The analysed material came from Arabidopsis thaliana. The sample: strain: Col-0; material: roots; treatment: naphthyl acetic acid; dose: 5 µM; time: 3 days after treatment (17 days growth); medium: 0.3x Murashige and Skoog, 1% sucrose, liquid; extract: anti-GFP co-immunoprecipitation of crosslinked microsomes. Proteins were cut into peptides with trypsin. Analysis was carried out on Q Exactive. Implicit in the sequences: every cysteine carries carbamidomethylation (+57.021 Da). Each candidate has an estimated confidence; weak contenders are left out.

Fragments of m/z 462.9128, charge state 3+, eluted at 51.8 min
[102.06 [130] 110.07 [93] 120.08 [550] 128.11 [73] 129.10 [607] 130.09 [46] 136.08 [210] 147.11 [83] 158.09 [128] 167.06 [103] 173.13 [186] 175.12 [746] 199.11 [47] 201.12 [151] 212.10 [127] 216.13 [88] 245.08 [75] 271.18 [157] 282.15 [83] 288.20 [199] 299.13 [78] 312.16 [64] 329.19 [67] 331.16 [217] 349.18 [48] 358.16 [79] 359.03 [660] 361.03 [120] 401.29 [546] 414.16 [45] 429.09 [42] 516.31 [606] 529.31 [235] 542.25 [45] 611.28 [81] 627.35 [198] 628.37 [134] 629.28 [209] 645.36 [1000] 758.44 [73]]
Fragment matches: y1 +R at 175.12; y2 +L at 288.20; y3 +L at 401.29; y4 +D at 516.31; y5 +E at 645.36; y6 +L at 758.44; b2 +SK at 216.13; b3 +D at 331.16; b5 +PN at 542.25; b6 +S at 629.28; y1-NH3 at 158.09; y2-NH3 at 271.18; y5-H2O at 627.35; b2-NH3 at 199.11; b6-H2O at 611.28; int SL-CO at 173.13; int SL at 201.12; int PN at 212.10; int ED at 245.08; int PNS at 299.13; int LED at 358.16; int DPNS at 414.16; Imm-E at 102.06
Top candidate: SKDPNSLEDLLR, confident, 99%
PTMs: none; Calculated monoisotopic mass: 1385.7151 Da; Mass error: +1.1 ppm; Share of listed intensity explained: 62%